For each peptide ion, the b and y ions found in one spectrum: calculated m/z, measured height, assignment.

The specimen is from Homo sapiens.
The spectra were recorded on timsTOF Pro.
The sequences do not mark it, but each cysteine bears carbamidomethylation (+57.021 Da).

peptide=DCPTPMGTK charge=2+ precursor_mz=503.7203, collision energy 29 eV
276.065=0.730 <b2>
436.222=0.374 <y4>
533.275=1.000 <y5>
634.323=0.835 <y6>
731.376=0.931 <y7>

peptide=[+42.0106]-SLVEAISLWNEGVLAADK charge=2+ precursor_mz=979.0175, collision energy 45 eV
262.140=0.736 <y2>
333.177=0.521 <y3>
342.202=0.521 <b3>
404.214=0.736 <y4>
471.245=0.964 <b4>
517.298=0.400 <y5>
542.282=0.750 <b5>
655.366=0.636 <b6>
673.388=1.000 <y7>
742.398=0.343 <b7>
916.473=0.428 <y9>
1102.553=0.314 <y10>
1215.637=0.414 <y11>
1302.669=0.557 <y12>
1486.790=0.336 <y14>
1615.833=0.393 <y15>

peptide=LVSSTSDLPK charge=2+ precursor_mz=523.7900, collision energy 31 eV
213.160=0.049 <b2>
244.166=0.096 <y2>
300.192=0.048 <b3>
357.250=0.143 <y3>
472.277=0.027 <y4>
488.271=0.028 <b5>
559.309=0.111 <y5>
660.356=0.210 <y6>
690.330=0.040 <b7>
747.388=0.196 <y7>
834.420=1.000 <y8>
933.489=0.179 <y9>

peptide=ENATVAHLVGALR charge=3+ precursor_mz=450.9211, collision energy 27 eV
315.130=0.411 <b3>
383.240=0.567 <y7++>
416.262=0.544 <y4>
418.759=1.000 <y8++>
468.293=0.517 <y9++>
515.330=0.578 <y5>
518.817=0.578 <y10++>
554.335=0.500 <y11++>
611.357=0.505 <y12++>
628.414=0.361 <y6>
765.473=0.639 <y7>
836.510=0.278 <y8>
935.578=0.583 <y9>

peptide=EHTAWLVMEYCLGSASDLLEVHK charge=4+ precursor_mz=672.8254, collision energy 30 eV
383.240=0.918 <y3>
439.194=1.000 <b4>
512.283=0.355 <y4>
578.304=0.363 <y11++>
625.273=0.444 <b5>
625.367=0.400 <y5>
634.846=0.489 <y12++>
714.861=0.985 <y13++>
738.357=0.489 <b6>
738.451=0.600 <y6>
796.393=0.993 <y14++>
837.425=0.444 <b7>
853.478=0.511 <y7>
926.434=0.422 <y16++>
940.510=0.296 <y8>
968.466=0.585 <b8>
1011.547=0.711 <y9>
1097.508=0.548 <b9>
1098.579=0.437 <y10>
1155.600=0.578 <y11>
1260.572=0.067 <b10>
1268.684=0.363 <y12>

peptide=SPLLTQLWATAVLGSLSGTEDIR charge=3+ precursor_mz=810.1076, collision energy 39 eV
288.203=0.725 <y2>
411.260=0.358 <b4>
532.273=0.468 <y4>
633.320=0.716 <y5>
640.366=0.670 <b6>
690.342=0.468 <y6>
753.451=0.789 <b7>
777.374=0.651 <y7>
890.458=1.000 <y8>
939.530=0.413 <b8>
1034.511=0.560 <y10>
1147.595=0.679 <y11>
1281.720=0.083 <b12>

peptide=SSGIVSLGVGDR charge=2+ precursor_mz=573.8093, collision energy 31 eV
232.093=0.065 <b3>
290.146=0.012 <y2>
345.177=0.091 <b4>
347.167=0.035 <y3>
444.245=0.066 <b5>
446.236=0.047 <y4>
503.257=0.382 <y5>
531.277=0.032 <b6>
616.341=0.217 <y6>
644.361=0.018 <b7>
701.383=0.015 <b8>
703.373=1.000 <y7>
800.451=0.006 <b9>
802.442=0.101 <y8>
857.473=0.016 <b10>
915.526=0.040 <y9>
972.500=0.024 <b11>
972.547=0.082 <y10>
1059.579=0.018 <y11>

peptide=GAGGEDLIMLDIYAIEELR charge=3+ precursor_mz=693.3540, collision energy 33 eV
417.246=0.292 <y3>
546.288=0.576 <y4>
600.262=0.326 <b7>
659.372=1.000 <y5>
713.346=0.403 <b8>
730.409=0.521 <y6>
844.387=0.375 <b9>
893.473=0.597 <y7>
957.471=0.319 <b10>
1006.557=0.479 <y8>
1072.498=0.403 <b11>
1121.584=0.410 <y9>
1185.582=0.667 <b12>
1365.708=0.299 <y11>

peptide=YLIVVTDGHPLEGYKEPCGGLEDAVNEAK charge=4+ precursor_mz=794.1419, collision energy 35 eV
277.155=0.824 <b2>
347.193=0.332 <y3>
390.239=0.487 <b3>
461.235=0.786 <y4>
489.307=1.000 <b4>
560.304=0.390 <y5>
588.376=0.326 <b5>
631.341=0.455 <y6>
631.788=0.177 <y12++>
680.314=0.882 <y13++>
689.423=0.535 <b6>
744.835=0.551 <y14++>
746.368=0.219 <y7>
875.411=0.562 <y8>
890.415=0.326 <y16++>
988.495=0.305 <y9>
1045.516=0.283 <y10>
1088.515=0.460 <y20++>
1102.537=0.390 <y11>
1157.044=0.487 <y21++>
1243.069=0.444 <y23++>
1262.568=0.390 <y12>
1272.110=0.369 <b23++>
1343.127=0.502 <y25++>
1357.163=0.203 <b25++>
1359.621=0.283 <y13>
1488.663=0.353 <y14>

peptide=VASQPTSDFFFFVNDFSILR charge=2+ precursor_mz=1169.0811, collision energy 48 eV
386.203=1.000 <b4>
864.457=0.824 <y7>
933.431=0.512 <b9>
1110.594=0.408 <y9>
1227.568=0.176 <b11>
1374.636=0.608 <b12>
1404.731=0.272 <y11>

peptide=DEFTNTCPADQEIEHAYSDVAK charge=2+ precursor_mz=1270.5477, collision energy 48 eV
519.277=0.626 <y5>
682.341=0.444 <y6>
708.284=1.000 <b6>
753.378=0.980 <y7>
890.437=0.646 <y8>
1019.479=0.818 <y9>
1132.563=0.869 <y10>
1151.431=0.576 <b10>
1389.664=0.626 <y12>
1672.781=0.970 <y15>

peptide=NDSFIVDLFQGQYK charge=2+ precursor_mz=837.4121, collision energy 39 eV
230.077=0.520 <b2>
310.176=0.487 <y2>
464.178=0.770 <b4>
495.256=0.605 <y4>
577.262=1.000 <b5>
623.315=0.987 <y5>
676.330=0.467 <b6>
770.383=0.855 <y6>
791.357=0.454 <b7>
883.467=0.822 <y7>
904.441=0.415 <b8>
998.494=0.849 <y8>
1097.563=0.770 <y9>
1210.647=0.388 <y10>
1444.747=0.638 <y12>

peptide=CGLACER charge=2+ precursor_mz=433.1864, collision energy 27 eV
218.059=0.250 <b2>
331.143=0.337 <b3>
464.192=0.280 <y3>
535.229=0.527 <y4>
648.313=0.463 <y5>
705.335=1.000 <y6>

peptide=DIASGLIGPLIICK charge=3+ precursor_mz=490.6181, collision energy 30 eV
307.143=0.526 <y2>
372.228=0.947 <y6++>
387.187=0.782 <b4>
420.228=0.834 <y3>
444.209=0.609 <b5>
533.312=1.000 <y4>
646.396=0.451 <y5>
727.398=0.797 <b8>
743.448=0.556 <y6>
800.470=0.323 <y7>
913.554=0.549 <y8>
1083.659=0.617 <y10>